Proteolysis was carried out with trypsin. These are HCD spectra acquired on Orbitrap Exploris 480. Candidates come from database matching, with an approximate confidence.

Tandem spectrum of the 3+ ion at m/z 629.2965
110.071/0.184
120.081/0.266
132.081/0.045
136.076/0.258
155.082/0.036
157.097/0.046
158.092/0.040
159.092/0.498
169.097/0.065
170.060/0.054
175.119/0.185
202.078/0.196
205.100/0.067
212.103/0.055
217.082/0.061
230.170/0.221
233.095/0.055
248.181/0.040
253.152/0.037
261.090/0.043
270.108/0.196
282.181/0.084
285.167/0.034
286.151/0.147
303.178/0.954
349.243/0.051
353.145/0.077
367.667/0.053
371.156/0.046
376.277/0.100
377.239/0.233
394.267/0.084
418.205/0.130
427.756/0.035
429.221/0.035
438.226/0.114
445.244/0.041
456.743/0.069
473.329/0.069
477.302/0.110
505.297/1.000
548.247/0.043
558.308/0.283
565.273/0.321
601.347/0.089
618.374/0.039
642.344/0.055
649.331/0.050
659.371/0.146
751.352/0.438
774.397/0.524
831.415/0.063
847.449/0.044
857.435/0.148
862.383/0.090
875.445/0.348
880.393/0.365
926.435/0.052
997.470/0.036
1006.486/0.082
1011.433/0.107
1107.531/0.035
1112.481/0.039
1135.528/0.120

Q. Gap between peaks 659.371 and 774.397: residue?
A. The separation is 115.026, consistent with aspartate (D) at residue mass 115.027.

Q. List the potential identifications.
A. [TMT6plex]-FQPGDTMEWFDQR
Assignment confidence: 99%

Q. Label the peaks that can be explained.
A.
mz,ion
175.119,y1
303.178,y2
418.205,y3
565.273,y4
751.352,y5
880.393,y6
1011.433,y7
1112.481,y8
377.239,b1
505.297,b2
659.371,b4
774.397,b5
875.445,b6
1006.486,b7
1135.528,b8
158.092,y1-NH3
285.167,y2-H2O
286.151,y2-NH3
548.247,y4-NH3
367.667,y5-NH3++
862.383,y6-H2O
642.344,b4-NH3
857.435,b6-H2O
349.243,a1
477.302,a2
847.449,a6
1107.531,a8
155.082,internal PG
205.100,internal TM-CO
217.082,internal DT
233.095,internal TM
261.090,internal ME
270.108,internal PGD
371.156,internal PGDT
120.081,immonium F
159.092,immonium W
230.170,tag ion